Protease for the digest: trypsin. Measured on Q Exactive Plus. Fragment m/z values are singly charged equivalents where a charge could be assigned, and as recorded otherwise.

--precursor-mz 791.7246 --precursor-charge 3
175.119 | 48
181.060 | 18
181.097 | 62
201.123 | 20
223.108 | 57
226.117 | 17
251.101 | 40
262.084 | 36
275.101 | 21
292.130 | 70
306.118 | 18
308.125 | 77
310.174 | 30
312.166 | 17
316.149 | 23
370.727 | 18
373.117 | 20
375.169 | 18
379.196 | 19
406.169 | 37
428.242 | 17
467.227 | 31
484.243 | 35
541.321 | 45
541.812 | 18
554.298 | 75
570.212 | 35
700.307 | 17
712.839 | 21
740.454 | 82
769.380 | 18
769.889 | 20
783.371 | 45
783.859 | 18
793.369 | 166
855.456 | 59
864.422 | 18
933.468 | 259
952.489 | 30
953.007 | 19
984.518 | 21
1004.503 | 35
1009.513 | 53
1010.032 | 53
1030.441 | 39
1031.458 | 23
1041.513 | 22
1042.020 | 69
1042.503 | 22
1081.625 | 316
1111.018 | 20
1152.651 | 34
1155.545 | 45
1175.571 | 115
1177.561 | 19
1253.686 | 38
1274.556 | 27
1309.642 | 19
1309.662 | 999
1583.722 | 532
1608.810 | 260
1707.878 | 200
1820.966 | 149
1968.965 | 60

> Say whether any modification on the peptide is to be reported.
Modified: yes (oxidation on M4).

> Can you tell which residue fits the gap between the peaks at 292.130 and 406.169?
The spacing of 114.039 matches asparagine (N), whose residue mass is 114.043.

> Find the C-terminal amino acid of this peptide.
Arginine, symbol R.

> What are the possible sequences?
YQNM[Oxidation]LVAIDPNQDDQPALRR, 0.99

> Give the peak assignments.
y1 (175.119), y6 (740.454), y6^2 (370.727), y7^2 (428.242), y11 (1309.662), y12^2 (712.839), y13^2 (769.380), y14 (1608.810), y15 (1707.878), y16 (1820.966), y17^2 (984.518), y18^2 (1041.513), b2 (292.130), b3 (406.169), y8-H2O (952.489), b2-NH3 (275.101), internal-QP (226.117), internal-NM[Oxidation] (262.084), internal-NM[Oxidation]L (375.169), internal-PNQDD (570.212)

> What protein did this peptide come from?
Universal stress protein E (DM877_23615, A0A4Q2E3F2), residues 4 to 23 (shared; other genes: 6).